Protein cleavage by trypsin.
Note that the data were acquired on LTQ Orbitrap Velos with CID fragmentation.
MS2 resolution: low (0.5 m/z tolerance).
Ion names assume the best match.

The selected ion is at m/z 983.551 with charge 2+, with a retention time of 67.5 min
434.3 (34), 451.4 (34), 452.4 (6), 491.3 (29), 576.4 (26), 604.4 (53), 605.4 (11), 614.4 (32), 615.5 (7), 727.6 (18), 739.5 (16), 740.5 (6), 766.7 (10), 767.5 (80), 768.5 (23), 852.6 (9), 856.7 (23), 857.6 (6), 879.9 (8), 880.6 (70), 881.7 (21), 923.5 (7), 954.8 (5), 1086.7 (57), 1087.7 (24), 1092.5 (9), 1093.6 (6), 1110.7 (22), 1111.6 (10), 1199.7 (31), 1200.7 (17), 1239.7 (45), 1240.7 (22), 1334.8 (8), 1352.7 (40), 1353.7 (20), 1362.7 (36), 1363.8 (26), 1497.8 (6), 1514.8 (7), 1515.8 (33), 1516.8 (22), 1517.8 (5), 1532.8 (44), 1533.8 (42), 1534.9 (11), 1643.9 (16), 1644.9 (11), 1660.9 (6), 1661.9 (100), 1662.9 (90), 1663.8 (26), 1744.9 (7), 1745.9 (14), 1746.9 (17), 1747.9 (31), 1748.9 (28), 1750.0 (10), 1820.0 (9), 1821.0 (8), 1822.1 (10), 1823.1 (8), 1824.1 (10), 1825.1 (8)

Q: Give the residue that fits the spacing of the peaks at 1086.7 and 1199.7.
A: The residue mass of leucine or isoleucine (L/I) is 113.1, which matches the gap of 113.0.

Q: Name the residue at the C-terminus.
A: Lysine [K].

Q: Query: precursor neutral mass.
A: The neutral mass is 1965.087 Da, from (m/z − 1.00728) × 2.

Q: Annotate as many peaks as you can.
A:
- 767.5: b4
- 880.6: b5
- 1086.7: y6
- 604.4: b3
- 1239.7: b8
- 1532.8: y10
- 1533.8: y10 isotope
- 1352.7: b9
- 1362.7: y8
- 451.4: y1
- 434.3: b1
- 1515.8: b10
- 614.4: y2
- 1199.7: y7
- 491.3: b2
- 1363.8: y8 isotope
- 576.4: a3
- 1087.7: y6 isotope
- 768.5: b4 isotope
- 856.7: y4
- 1110.7: b7
- 1240.7: b8 isotope
- 1516.8: b10 isotope
- 881.7: b5 isotope
- 1353.7: b9 isotope
- 727.6: y3
- 1200.7: y7 isotope
- 739.5: a4
- 605.4: b3 isotope
- 1111.6: b7 isotope
- 1334.8: b9-18
- 1514.8: y10-18
- 615.5: y2 isotope
- 1497.8: b10-18
- 452.4: y1 isotope
- 857.6: y4 isotope

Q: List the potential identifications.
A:
- (+304.21)-EGLYITEEIYK(+304.21) 99%

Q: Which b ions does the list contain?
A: b1, b2, b3, b4, b5, b7, b8, b9 and b10.

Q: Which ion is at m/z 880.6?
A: The signal at m/z 880.6 corresponds to b5, namely the first 5 residues (EGLYI), charge 1+.

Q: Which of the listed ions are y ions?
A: y1, y2, y3, y4, y6, y7, y8 and y10.

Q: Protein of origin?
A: Arginase-1 (Arg1, P07824, Rattus norvegicus), residues 256 to 266.